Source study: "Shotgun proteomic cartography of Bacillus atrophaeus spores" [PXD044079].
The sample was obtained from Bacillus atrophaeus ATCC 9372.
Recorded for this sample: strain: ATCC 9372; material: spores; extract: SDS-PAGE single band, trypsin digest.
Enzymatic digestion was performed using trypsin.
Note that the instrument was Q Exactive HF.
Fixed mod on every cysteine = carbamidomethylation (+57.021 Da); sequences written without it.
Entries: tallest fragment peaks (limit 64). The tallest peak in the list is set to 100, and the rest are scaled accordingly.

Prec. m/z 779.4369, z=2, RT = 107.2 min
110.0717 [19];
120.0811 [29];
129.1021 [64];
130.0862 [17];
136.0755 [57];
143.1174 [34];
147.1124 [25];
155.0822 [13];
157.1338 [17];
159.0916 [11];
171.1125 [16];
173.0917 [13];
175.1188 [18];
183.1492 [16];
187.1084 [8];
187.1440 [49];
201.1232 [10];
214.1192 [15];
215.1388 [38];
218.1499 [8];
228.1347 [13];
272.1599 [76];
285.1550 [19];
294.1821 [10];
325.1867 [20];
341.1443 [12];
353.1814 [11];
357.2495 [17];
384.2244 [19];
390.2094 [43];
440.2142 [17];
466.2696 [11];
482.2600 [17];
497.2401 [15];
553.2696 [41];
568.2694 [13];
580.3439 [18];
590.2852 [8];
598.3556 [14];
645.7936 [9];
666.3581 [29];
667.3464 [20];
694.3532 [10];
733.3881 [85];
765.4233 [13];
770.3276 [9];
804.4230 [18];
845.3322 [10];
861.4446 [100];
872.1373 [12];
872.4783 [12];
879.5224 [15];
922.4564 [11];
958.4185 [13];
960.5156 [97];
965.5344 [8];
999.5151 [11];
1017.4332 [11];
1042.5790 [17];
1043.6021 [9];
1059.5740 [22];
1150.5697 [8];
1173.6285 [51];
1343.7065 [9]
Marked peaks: imm. F at 120.08 | y1-H2O at 129.10 | y1-NH3 at 130.09 | internal LG-CO at 143.12 | y1 at 147.11 | internal LG at 171.11 | a2 at 187.14 | internal NV at 214.12 | b2 at 215.14 | internal IN at 228.13 | b3 at 272.16 | internal GIN at 285.16 | y2 at 294.18 | internal VGAP at 325.19 | internal PEN at 341.14 | internal GINV at 384.22 | internal PENV at 440.21 | b5-NH3 at 482.26 | b6-H2O at 580.34 | b6 at 598.36 | y6 at 733.39 | y7 at 804.42 | y8 at 861.44 | y9 at 960.52 | y10 at 1059.57 | y11 at 1173.63
First choice: TLGINVVGAPENVFK
Estimated confidence: 99%
PTMs: none
Calculated monoisotopic mass: 1556.8562 Da
Precursor error: +1.9 ppm
Matched intensity: 60%
Protein: Ferrichrome ABC transporter ferrichrome-binding lipoprotein (BATR1942_14595, A0ABM5M103)
Residues whose order the peaks leave open: T1-L2, P10-V13